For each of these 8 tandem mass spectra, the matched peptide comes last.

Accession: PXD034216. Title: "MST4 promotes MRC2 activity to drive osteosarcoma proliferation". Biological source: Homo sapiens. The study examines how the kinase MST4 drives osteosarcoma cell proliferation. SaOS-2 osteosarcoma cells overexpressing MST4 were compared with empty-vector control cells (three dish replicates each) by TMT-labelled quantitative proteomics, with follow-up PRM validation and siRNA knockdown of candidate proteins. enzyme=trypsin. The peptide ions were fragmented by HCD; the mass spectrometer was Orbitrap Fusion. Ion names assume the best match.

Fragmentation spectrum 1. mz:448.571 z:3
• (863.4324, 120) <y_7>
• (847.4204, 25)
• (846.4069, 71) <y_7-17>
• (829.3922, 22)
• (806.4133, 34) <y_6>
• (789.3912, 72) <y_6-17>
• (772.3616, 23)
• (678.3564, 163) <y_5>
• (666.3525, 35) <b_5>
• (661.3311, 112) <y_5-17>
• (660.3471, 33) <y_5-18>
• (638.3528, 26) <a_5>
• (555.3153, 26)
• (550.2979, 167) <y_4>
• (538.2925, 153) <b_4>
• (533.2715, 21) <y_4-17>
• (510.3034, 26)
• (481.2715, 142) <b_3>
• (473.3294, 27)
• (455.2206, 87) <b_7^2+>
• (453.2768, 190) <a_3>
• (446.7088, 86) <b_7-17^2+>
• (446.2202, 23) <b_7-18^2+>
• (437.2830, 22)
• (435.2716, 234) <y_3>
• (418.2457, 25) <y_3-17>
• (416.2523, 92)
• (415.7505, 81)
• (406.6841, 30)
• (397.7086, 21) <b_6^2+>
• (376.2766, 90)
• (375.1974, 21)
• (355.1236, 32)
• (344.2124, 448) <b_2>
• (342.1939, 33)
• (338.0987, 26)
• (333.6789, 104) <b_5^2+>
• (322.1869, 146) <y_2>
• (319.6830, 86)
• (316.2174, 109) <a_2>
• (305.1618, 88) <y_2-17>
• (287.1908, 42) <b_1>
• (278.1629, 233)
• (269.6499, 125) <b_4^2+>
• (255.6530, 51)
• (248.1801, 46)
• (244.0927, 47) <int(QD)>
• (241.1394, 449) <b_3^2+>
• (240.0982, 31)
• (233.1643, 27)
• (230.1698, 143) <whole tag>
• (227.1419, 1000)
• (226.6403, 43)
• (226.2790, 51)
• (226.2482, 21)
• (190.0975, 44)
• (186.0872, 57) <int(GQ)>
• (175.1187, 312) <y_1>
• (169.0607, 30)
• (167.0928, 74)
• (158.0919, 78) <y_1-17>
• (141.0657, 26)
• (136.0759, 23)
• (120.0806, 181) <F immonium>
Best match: (tmt)-GGHGQQDLFR 99%

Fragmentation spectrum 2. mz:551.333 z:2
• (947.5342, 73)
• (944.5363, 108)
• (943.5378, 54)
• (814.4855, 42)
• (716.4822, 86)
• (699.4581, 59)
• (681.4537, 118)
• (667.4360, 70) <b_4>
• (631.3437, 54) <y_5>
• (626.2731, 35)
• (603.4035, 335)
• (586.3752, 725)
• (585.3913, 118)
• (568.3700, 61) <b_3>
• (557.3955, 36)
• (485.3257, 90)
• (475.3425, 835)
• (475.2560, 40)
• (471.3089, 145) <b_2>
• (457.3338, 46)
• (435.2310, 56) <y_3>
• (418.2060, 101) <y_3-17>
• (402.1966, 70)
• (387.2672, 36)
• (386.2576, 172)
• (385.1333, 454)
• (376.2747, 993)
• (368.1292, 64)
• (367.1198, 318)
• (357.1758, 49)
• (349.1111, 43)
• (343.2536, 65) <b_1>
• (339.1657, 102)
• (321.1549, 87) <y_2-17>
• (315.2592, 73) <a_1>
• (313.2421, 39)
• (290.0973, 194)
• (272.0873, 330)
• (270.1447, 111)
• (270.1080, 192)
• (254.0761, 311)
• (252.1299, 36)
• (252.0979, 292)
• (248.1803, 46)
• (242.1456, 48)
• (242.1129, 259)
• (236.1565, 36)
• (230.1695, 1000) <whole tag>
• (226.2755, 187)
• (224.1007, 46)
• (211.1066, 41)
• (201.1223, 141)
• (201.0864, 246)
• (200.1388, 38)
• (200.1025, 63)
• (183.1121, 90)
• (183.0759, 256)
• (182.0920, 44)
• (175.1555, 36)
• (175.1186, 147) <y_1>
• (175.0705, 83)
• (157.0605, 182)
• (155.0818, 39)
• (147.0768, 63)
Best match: (tmt)-IQPVPYR 90%

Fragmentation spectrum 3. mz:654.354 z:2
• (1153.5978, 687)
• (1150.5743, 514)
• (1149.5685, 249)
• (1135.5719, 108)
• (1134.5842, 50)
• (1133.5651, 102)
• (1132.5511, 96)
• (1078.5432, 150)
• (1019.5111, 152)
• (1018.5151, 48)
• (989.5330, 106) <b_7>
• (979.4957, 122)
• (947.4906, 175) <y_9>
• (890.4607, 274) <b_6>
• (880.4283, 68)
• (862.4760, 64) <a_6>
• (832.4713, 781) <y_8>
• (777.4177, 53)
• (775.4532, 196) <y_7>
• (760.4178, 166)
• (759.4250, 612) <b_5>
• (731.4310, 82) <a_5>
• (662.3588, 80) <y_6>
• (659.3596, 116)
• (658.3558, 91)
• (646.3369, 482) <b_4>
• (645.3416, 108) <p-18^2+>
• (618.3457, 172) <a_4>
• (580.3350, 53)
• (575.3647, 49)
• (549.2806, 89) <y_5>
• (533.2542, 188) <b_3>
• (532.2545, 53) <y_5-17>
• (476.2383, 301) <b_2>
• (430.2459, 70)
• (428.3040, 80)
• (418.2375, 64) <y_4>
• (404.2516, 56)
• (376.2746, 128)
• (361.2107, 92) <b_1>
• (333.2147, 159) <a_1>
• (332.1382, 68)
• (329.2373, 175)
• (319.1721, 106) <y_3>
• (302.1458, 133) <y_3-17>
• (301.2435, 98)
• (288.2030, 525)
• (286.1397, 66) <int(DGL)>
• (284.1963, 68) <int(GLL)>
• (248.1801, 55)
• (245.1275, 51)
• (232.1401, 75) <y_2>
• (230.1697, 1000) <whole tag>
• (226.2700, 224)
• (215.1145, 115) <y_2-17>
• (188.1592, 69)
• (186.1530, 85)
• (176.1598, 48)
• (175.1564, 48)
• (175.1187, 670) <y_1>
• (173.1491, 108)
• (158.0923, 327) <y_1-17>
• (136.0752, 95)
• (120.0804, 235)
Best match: (tmt)-MDGLLMVSGR 99%

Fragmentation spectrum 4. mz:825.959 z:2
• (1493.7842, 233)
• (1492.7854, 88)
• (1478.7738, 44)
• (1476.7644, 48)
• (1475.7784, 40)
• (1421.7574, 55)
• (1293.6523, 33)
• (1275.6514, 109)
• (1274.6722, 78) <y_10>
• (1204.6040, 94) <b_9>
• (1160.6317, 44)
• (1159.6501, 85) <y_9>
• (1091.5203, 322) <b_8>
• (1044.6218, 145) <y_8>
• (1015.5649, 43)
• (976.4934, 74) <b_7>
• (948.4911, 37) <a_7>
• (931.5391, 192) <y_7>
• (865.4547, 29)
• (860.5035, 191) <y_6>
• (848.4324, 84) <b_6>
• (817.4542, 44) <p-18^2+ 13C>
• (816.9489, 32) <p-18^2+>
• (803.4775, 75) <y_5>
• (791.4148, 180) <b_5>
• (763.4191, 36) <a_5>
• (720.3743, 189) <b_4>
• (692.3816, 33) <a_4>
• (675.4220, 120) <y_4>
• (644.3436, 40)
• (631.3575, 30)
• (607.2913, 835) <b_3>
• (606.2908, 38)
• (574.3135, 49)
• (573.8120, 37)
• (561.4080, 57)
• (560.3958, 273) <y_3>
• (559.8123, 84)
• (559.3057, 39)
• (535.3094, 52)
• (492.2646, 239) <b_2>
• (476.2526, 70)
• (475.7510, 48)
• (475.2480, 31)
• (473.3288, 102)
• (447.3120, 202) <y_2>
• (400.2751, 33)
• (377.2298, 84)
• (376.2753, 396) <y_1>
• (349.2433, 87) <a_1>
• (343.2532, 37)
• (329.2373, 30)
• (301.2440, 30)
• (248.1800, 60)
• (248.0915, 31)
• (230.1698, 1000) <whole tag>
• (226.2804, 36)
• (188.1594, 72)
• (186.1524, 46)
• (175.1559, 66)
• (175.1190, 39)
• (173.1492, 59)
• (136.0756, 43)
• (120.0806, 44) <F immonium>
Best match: (tmt)-FDDIAGQDLAK(tmt) 99%

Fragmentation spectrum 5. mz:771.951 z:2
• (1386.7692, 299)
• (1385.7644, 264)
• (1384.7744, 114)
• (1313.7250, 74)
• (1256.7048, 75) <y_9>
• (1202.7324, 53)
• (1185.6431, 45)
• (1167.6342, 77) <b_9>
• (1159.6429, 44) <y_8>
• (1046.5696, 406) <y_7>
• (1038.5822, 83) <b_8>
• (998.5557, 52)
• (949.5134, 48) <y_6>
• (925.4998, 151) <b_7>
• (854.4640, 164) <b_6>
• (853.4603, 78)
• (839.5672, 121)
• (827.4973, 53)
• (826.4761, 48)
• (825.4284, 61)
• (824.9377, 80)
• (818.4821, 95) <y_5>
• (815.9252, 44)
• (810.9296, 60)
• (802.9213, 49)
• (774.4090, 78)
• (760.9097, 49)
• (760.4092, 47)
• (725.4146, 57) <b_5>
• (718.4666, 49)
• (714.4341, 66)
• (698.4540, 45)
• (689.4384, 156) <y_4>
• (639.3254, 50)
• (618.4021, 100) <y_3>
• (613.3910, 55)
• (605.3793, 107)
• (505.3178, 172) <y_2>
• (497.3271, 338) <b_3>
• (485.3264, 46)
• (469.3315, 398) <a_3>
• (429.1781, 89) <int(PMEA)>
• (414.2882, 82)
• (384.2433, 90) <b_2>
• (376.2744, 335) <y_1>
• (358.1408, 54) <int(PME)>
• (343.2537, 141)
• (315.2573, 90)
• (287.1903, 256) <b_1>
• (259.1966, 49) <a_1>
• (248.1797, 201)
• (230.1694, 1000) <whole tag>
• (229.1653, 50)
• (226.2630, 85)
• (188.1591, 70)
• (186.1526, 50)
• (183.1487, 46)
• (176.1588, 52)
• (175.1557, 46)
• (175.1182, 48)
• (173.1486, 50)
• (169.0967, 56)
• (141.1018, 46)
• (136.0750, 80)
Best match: (tmt)-GPLPMEAIEK(tmt) 99%

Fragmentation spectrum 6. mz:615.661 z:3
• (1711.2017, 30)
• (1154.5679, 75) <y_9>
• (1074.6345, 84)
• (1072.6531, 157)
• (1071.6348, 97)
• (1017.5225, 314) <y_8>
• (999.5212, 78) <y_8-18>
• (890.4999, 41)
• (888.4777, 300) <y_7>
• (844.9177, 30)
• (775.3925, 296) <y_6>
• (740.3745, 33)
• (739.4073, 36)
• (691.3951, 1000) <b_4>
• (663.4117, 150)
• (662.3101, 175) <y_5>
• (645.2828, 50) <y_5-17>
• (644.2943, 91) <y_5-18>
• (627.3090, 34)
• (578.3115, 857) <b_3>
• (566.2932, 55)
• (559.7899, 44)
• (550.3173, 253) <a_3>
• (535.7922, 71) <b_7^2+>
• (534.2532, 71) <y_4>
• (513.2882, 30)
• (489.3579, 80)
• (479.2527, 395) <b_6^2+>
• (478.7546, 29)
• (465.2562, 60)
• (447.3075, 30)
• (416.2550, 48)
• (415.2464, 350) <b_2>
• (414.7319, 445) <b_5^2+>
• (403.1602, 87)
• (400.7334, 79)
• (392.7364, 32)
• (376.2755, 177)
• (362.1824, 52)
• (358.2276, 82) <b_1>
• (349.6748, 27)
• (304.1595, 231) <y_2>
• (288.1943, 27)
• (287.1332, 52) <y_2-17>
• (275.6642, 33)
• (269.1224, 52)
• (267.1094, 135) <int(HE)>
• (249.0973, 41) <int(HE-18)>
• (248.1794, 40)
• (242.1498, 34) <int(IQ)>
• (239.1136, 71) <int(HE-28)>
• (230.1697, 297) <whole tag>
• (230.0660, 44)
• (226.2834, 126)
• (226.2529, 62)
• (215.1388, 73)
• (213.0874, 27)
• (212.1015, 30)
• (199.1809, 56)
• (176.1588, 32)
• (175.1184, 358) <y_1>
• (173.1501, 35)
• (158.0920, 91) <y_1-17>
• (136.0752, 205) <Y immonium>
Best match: (tmt)-QGYIHELIQTEER 99%

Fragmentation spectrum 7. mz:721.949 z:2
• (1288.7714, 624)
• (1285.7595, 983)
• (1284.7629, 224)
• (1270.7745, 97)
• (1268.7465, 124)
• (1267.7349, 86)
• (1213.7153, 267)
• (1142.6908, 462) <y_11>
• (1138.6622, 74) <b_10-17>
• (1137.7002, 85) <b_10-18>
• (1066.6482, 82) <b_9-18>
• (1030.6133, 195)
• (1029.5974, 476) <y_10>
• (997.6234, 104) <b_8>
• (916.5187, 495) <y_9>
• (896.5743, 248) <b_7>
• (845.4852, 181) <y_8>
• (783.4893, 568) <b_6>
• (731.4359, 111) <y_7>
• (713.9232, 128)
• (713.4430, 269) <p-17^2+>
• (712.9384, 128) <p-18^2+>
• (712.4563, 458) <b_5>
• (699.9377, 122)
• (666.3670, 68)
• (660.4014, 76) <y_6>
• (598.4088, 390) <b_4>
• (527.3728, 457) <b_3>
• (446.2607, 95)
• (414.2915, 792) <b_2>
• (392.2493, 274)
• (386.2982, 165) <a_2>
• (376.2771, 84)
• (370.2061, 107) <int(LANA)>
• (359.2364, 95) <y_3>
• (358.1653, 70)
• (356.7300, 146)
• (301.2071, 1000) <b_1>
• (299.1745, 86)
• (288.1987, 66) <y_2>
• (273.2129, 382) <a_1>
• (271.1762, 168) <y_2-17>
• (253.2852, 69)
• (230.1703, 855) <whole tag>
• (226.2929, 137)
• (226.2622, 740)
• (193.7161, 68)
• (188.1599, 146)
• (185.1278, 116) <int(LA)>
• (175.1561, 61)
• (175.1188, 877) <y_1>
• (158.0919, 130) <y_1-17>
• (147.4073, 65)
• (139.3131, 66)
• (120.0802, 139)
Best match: (tmt)-ALLANALTSALR 99%

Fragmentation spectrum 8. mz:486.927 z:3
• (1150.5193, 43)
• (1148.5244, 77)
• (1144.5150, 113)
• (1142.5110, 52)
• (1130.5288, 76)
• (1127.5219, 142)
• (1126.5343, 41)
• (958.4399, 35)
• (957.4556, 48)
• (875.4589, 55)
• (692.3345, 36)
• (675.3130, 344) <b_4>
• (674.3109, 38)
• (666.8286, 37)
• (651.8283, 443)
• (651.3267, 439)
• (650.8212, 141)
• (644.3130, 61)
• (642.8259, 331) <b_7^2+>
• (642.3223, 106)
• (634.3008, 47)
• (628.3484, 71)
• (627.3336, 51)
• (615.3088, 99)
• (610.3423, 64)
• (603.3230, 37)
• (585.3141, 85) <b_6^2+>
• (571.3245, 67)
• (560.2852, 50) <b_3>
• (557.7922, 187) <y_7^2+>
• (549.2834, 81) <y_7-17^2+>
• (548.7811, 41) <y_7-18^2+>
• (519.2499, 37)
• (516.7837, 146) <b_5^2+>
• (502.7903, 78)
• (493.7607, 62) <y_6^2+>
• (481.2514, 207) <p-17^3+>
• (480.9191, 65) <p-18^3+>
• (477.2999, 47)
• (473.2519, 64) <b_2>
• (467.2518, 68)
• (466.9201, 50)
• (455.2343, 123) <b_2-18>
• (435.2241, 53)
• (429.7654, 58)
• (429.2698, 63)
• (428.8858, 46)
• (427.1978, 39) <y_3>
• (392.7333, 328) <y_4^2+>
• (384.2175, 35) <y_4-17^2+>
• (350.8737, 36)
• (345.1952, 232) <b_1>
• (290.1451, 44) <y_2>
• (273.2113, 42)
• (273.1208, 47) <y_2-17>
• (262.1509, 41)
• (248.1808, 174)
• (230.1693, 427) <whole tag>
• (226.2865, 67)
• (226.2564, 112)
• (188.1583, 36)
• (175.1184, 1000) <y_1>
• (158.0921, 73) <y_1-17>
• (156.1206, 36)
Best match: (tmt)-DQSDK(tmt)HDR 99%